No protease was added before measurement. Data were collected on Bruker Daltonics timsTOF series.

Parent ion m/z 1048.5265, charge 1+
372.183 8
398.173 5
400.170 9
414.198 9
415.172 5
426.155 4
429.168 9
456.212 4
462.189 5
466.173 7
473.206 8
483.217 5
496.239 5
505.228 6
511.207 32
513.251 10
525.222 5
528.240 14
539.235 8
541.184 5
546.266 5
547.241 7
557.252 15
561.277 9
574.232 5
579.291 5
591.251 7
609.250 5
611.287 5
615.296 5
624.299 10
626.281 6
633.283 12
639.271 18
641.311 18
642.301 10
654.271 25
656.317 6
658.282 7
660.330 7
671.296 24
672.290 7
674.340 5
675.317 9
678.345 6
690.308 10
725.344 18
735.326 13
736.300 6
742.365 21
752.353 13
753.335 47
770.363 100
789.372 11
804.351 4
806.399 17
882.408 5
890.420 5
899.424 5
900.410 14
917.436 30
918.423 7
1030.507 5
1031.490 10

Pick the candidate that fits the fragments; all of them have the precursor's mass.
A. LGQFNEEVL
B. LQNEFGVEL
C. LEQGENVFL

Option C. Matched fragment ions of the b and y series: 1 for A, 1 for B and 6 for C.

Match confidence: 0.99
Ions assigned:
m/z 678.345: y6
m/z 806.399: y7
m/z 557.252: b5
m/z 671.296: b6
m/z 770.363: b7
m/z 917.436: b8
m/z 660.330: y6-H2O
m/z 789.372: y7-NH3
m/z 918.423: y8-NH3
m/z 654.271: b6-NH3
m/z 752.353: b7-H2O
m/z 753.335: b7-NH3
m/z 899.424: b8-H2O
m/z 900.410: b8-NH3
m/z 742.365: a7
m/z 1030.507: precursor-H2O
m/z 1031.490: precursor-NH3
m/z 429.168: int(QGEN)
m/z 672.290: b6 isotope